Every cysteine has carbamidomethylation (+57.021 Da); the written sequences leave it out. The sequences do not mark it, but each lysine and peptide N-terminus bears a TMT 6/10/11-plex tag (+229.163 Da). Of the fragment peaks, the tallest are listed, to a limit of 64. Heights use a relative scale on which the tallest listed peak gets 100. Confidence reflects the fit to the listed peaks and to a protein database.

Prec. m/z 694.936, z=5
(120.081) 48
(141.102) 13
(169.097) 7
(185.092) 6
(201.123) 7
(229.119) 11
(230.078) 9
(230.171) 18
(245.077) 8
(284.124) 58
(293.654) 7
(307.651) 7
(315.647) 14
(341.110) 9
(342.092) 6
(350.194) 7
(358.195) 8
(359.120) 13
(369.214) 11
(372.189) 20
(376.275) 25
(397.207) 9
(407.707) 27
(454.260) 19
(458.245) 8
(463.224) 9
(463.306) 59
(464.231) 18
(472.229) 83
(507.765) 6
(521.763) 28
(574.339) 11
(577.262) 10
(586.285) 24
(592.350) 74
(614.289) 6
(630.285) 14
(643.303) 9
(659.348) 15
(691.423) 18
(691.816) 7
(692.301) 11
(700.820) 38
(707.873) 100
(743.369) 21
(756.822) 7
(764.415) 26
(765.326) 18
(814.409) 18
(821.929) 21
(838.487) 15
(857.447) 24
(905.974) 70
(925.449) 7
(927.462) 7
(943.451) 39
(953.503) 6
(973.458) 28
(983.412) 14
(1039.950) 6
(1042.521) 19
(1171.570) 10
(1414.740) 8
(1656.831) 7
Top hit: SH[Oxidation]CIAEVENDEMPADLPSLAADFVESK, carrying a sodium ion in place of a proton (+21.982 Da) at an undetermined site [good]
Protein: Albumin (ALB, P02768)
Location: 311-337
Species: Homo sapiens
Fragment matches: y11++ (707.873), b6++ (472.229), y3 (592.350), y15++ (905.974), y2 (463.306), PAD internal (284.124), imm(F) (120.081), b6 (943.451), b10++ (700.820), b7++ (521.763), b5++ (407.707), y12++ (764.415), y1 (376.275), b8++ (586.285), y14++ (857.447), y13++ (821.929), b4 (743.369), b4++ (372.189), b7 (1042.521), b5 (814.409), y4 (691.423), intact tag (230.171), y10++ (659.348), y5 (838.487), b3 (630.285), b3++ (315.647), END internal (359.120), PA-CO internal (141.102), y3-H2O (574.339), EV internal (229.119), b10-NH3++ (692.301), PSLA internal (369.214), b8 (1171.570), PSLAAD[Cation:Na] internal (577.262), PADL internal (397.207), END-H2O internal (341.110), b9++ (643.303), b6-H2O++ (463.224), ND internal (230.078), y11 (1414.740), DE internal (245.077), SL internal (201.123), b11-NH3++ (756.822), b6-H2O (925.449), b10-H2O++ (691.816), PA internal (169.097), PS internal (185.092)

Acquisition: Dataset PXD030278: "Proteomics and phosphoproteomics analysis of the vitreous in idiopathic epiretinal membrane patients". In terms of species, the sample is from Homo sapiens. Conditions of this sample: material: vitreous humor. Protease for the digest: trypsin. Fragment spectra were generated by HCD and measured on Orbitrap Exploris 480.